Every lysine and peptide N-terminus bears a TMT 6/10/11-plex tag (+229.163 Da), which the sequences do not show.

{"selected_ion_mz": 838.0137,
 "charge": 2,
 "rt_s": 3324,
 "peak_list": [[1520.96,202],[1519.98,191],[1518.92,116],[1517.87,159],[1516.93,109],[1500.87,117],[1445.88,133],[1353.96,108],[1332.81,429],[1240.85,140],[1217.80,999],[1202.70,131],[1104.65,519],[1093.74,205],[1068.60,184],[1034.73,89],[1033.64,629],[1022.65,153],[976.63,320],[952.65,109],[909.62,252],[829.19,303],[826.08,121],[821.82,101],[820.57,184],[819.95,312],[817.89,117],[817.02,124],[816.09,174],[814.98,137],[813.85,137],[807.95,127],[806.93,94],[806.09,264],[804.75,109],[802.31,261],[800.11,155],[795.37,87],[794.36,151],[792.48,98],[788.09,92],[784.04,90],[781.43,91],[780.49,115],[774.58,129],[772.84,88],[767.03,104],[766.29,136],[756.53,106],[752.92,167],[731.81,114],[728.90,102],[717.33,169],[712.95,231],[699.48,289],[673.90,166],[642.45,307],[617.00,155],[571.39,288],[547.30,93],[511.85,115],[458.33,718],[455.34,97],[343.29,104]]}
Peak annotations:
  976.63 y8
  1033.64 y9
  1104.65 y10
  1217.80 y11
  1332.81 y12
  343.29 b1
  458.33 b2
  571.39 b3
  642.45 b4
  699.48 b5
  909.62 b7
  1022.65 b8
  1093.74 b9
  1240.85 b10
  1353.96 b11
  1500.87 b12
  829.19 precursor-H2O++
  1034.73 y9 isotope
Candidates:
1. LDLAGPLLAFLFR 0.99
PTMs: only the fixed ones
Theoretical neutral mass: 1674.0072 Da
Precursor mass error: +3.4 ppm
Explained intensity: 48%
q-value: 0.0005
Organism: Homo sapiens
Observed mass: 1674.013 Da
Residues the ladder does not order: P6-L7

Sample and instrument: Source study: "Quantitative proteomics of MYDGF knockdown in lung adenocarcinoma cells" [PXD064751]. Sample: Homo sapiens. The peptides result from digestion with trypsin. Fragmentation: CID; instrument: Orbitrap Fusion Lumos. The fragment scans are low resolution (about ±0.5 m/z).